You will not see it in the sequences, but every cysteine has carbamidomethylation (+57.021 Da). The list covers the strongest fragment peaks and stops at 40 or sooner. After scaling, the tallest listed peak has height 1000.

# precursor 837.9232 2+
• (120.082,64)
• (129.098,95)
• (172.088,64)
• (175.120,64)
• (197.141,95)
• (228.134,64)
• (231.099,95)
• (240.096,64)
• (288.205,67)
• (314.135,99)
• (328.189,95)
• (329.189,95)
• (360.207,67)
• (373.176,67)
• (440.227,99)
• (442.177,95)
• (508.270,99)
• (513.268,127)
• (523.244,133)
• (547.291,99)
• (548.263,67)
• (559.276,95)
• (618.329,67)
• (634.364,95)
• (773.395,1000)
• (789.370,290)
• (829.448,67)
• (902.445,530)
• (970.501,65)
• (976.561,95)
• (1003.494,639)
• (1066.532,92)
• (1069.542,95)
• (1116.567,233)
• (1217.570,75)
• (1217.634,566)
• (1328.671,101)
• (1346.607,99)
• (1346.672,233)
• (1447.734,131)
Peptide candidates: {"GGLTETLTEPECVLR": "99%"}
PTMs: only the fixed ones | Mass error: +1.4 ppm | Matched intensity: 61% | Measured neutral mass: 1673.832 Da
Ions assigned: {"y1": 175.120, "y2": 288.205, "y8": 1003.494, "y9": 1116.567, "y10": 1217.634, "y11": 1346.672, "y12": 1447.734, "b3": 228.134, "b4": 329.189, "b6": 559.276, "b8": 773.395, "b9": 902.445, "y11-H2O": 1328.671, "int. TE": 231.099}

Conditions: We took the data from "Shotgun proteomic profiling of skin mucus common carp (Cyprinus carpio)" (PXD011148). Sample from Cyprinus carpio. Experimental condition: material: skin mucus; treatment: Ichthyophthirius multifiliis exposure by cohabitation; time: 1 day post-exposure; group: exposed 1 day. Cleavage enzyme: trypsin. Source instrument: TripleTOF 5600.